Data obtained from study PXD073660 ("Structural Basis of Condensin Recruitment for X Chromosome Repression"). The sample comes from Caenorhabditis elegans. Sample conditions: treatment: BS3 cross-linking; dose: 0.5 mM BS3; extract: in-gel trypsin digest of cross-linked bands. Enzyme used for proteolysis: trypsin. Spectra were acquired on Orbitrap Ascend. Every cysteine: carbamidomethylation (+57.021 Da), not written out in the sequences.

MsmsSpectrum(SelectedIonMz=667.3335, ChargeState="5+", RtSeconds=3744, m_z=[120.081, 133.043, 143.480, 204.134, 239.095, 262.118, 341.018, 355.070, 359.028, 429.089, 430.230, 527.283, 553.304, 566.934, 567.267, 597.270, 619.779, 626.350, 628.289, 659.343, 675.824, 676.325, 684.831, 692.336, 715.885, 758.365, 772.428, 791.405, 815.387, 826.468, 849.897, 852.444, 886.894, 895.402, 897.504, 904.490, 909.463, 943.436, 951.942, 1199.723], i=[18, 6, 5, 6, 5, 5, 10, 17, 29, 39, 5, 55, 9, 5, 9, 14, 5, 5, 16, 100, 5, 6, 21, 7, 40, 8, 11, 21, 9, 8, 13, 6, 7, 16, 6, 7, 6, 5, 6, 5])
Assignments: no ion series assigned
Peptide candidates: no peptide assigned
Precursor neutral mass: 3331.631 Da